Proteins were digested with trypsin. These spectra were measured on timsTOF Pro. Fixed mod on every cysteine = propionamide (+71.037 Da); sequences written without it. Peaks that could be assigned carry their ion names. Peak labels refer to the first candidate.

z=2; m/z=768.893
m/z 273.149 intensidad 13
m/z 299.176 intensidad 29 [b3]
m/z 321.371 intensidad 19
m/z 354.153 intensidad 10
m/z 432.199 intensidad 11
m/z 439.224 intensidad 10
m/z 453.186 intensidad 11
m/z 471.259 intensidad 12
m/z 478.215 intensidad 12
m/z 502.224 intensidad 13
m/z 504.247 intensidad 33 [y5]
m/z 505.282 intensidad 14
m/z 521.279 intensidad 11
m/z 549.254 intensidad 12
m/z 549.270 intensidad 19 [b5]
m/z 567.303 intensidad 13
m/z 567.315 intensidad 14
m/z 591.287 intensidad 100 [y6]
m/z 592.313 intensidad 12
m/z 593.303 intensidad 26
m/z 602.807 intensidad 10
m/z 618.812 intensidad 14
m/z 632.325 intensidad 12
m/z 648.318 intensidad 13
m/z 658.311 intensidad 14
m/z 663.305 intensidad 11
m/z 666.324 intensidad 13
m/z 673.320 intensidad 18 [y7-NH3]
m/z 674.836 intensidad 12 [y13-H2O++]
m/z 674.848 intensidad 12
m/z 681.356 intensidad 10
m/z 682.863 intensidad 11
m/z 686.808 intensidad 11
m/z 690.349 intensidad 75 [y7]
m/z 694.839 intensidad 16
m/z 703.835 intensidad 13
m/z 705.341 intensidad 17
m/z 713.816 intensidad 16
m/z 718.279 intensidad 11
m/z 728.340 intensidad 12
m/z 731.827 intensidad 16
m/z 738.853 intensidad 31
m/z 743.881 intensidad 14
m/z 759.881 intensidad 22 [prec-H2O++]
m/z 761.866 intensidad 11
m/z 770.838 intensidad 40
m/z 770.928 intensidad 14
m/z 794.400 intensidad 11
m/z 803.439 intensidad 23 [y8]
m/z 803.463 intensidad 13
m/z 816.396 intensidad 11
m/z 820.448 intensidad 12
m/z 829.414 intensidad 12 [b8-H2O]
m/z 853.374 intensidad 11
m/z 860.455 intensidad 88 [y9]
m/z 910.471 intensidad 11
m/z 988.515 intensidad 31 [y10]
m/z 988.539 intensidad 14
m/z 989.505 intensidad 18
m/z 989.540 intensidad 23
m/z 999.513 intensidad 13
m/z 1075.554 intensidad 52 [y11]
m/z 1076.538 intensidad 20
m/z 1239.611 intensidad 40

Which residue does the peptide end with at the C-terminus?
Arginine [R].

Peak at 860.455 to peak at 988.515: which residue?
With a residue mass of 128.059, glutamine (Q) matches the gap of 128.060.

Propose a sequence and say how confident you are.
GLQYSQGLVSGSNAR
Assignment confidence: high, 99%

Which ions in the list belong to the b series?
b3 and b5.

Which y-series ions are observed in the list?
y5, y6, y7, y8, y9, y10 and y11.

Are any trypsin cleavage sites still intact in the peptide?
No site was missed.